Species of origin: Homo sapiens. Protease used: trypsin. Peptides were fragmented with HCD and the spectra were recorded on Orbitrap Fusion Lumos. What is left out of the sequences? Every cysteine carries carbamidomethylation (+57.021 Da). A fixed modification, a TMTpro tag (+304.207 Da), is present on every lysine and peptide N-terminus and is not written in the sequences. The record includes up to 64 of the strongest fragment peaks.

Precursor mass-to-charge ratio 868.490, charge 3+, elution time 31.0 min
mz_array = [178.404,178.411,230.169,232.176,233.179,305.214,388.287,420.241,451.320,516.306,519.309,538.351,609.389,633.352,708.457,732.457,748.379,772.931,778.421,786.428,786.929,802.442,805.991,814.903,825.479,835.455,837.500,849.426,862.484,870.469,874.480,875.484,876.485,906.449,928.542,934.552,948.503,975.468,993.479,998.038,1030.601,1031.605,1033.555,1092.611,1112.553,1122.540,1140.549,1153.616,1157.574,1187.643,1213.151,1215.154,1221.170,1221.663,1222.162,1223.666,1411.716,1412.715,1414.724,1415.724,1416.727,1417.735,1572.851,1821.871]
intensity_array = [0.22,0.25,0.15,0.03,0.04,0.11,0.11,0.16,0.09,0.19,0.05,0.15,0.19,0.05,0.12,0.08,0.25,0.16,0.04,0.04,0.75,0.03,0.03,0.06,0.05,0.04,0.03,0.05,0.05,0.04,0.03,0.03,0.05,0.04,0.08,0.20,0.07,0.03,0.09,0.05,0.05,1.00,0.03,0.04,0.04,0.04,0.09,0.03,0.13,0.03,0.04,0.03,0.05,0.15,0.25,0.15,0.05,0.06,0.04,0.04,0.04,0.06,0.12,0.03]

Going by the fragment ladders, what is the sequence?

Charge 3+ and m/z 868.490 put the neutral mass of the precursor at 2602.448 Da.

Reading from the C-terminal end, the y series starts at water plus a proton (19.018):
y1 451.320: +432.302 = K(+304.21)
y2 538.351: +87.031 = S
y3 609.389: +71.038 = A
y4 708.457: +99.068 = V
y5 837.500: +129.043 = E
y6 934.552: +97.052 = P
y7 1031.605: +97.053 = P
Spacing between the final y ion and MH+: 1571.85 = a gap, not read here

Reading the b ions from the N-terminus, with a proton (1.007) as the start:
b1 420.241: +419.234 = D with the terminal +304.21
b2 519.309: +99.068 = V
b3 633.352: +114.043 = N
b4 748.379: +115.027 = D
b5 849.426: +101.047 = T
b6 906.449: +57.023 = G
b7 993.479: +87.030 = S
b8 1140.549: +147.070 = F
b9 1572.851: +432.302 = K(+304.21)

The peptide in the match is DVNDTGSFKPPEVASK, at 2602.442 Da by calculation.

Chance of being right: 0.99
Matched peaks:
| m/z | ion |
|---|---|
| 305.21 | whole tag |
| 420.24 | b1 |
| 451.32 | y1 |
| 516.31 | y7^2+ |
| 519.31 | b2 |
| 538.35 | y2 |
| 609.39 | y3 |
| 633.35 | b3 |
| 708.46 | y4 |
| 732.46 | y8^2+ |
| 748.38 | b4 |
| 778.42 | b9-NH3^2+ |
| 786.93 | b9^2+ |
| 805.99 | y9^2+ |
| 835.46 | b10^2+ |
| 837.50 | y5 |
| 849.43 | b5 |
| 862.48 | parent-H2O^3+ |
| 906.45 | b6 |
| 928.54 | y12^2+ |
| 934.55 | y6 |
| 948.50 | b12^2+ |
| 975.47 | b7-H2O |
| 993.48 | b7 |
| 998.04 | b13^2+ |
| 1031.61 | y7 |
| 1033.56 | b14^2+ |
| 1092.61 | y15^2+ |
| 1112.55 | a8 |
| 1122.54 | b8-H2O |
| 1140.55 | b8 |
| 1572.85 | b9 |